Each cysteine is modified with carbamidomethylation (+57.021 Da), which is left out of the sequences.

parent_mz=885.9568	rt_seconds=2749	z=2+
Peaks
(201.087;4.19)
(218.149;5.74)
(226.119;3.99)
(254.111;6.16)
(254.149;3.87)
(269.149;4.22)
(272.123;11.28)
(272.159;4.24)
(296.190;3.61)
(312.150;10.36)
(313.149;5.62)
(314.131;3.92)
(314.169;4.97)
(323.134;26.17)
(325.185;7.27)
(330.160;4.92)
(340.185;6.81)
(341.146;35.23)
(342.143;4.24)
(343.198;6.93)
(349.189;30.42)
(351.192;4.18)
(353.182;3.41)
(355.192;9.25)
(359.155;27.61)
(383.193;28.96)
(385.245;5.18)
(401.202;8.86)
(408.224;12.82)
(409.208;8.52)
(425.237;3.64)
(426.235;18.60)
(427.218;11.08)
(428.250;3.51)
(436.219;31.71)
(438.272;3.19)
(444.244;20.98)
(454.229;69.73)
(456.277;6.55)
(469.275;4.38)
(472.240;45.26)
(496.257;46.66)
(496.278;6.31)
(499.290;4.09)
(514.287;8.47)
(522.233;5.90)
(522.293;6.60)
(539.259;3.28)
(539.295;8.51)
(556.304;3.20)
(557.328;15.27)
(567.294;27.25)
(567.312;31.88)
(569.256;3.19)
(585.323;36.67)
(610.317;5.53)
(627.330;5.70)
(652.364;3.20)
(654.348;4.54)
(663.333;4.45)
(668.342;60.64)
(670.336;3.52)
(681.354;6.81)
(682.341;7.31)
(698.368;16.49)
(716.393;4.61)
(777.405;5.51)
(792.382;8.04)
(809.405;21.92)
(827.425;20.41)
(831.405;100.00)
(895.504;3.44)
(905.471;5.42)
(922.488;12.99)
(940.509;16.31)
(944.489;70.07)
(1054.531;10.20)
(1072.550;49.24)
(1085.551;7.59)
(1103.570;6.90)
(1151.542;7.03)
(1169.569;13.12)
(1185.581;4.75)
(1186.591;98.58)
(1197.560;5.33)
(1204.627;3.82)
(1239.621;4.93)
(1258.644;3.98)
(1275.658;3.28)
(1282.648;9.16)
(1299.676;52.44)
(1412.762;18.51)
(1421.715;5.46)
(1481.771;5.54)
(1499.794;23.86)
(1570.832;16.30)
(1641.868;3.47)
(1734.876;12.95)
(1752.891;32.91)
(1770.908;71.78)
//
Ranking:
1. EAASLLNQLYTAFMAK (prob. 99%)
PTMs: none
Share of listed intensity explained: 72%
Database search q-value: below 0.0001
Taxon: Caulobacter vibrioides
Observed mass: 1769.899 Da
Order not shown by the fragments: A15-K16
Peak identities: b2 at 201.087, y2 at 218.149, b3-H2O at 254.111, internal ASL-H2O at 254.149, b3 at 272.123, internal ASL at 272.159, b4-H2O at 341.146, internal AASL at 343.198, y3 at 349.189, b4 at 359.155, internal ASLL at 385.245, internal SLLN at 428.250, a5 at 444.244, b5-H2O at 454.229, internal LLNQ at 469.275, b5 at 472.240, y4 at 496.257, a6 at 557.328, y5 at 567.294, b6-H2O at 567.312, b6 at 585.323, y6 at 668.342, b7-H2O at 681.354, b7-NH3 at 682.341, y12-NH3++ at 698.368, y14-NH3++ at 777.405, b8 at 827.425, y7 at 831.405, b9 at 940.509, y8 at 944.489, y9-H2O at 1054.531, y9 at 1072.550, b10-H2O at 1085.551, b10 at 1103.570, y10-NH3 at 1169.569, y10 at 1186.591, b11 at 1204.627, b12 at 1275.658, y11-NH3 at 1282.648, y11 at 1299.676, y12 at 1412.762, y13-H2O at 1481.771, y13 at 1499.794, y14 at 1570.832, y15 at 1641.868, p at 1770.908

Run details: Sample source (organism): Caulobacter vibrioides NA1000. The study examines how Caulobacter vibrioides delivers copper to its aa3-type and cbb3-type cytochrome c oxidases, including the roles of the FixI ATPase, the PccA chaperone, CtaG and the outer membrane receptor TccA. Label-free proteomics compared whole-cell proteomes of wild type and Cu-trafficking or oxidase mutants, and of cells grown aerobically or microaerobically in PYE medium. Recorded for this sample: strain: NA1000; material: whole cells. Proteins were cut into peptides with trypsin. MS used: timsTOF Pro.